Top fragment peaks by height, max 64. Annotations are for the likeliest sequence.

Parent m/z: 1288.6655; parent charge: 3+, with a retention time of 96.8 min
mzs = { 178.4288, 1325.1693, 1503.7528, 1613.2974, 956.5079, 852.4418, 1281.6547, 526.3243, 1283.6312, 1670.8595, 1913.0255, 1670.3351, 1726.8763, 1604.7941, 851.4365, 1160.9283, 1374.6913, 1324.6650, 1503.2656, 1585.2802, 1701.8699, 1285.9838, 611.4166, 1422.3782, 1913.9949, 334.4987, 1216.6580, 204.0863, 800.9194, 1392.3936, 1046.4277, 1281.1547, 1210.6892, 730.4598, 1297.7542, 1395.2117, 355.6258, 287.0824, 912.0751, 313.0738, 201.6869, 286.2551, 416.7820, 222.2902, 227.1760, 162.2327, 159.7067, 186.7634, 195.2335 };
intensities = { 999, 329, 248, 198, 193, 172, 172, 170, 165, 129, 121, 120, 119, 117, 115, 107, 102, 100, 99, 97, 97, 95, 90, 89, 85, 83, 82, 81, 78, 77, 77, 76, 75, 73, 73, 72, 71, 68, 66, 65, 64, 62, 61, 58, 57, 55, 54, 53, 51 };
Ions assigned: y16 (1701.8699), y16(2+) (851.4365), y18(2+) (956.5079), y23(2+) (1281.1547), y24(2+) (1324.6650), y28(2+) (1503.2656), y30(2+) (1613.2974), b5 (526.3243), b12 (1216.6580), y23(2+)+i (1281.6547)
Candidate: LEGLLLGYGSNVSPNQYFPLPAEGKFTEAIVDAEPK
Assignment confidence: tentative
Next best: n/a
Observed mass: 3862.975 Da

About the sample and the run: The sample was sourced from Homo sapiens. Synovial fluid from rheumatoid arthritis patients was subjected to immunoprecipitation with monoclonal anti-citrullinated protein antibodies (E4, L2, and the non-citrulline-binding mutant E4m) to identify captured proteins. Immunoprecipitated proteins in 2 M urea, reduced with DTT, alkylated with iodoacetamide, digested with LysC then trypsin, C18 desalted. Label-free nanoLC 80 min gradient on Orbitrap Fusion Lumos. The sample: material: synovial fluid, immunoprecipitated; clinical group: rheumatoid arthritis. The sample was digested using trypsin. Instrument and fragmentation method: Orbitrap Fusion Lumos, HCD.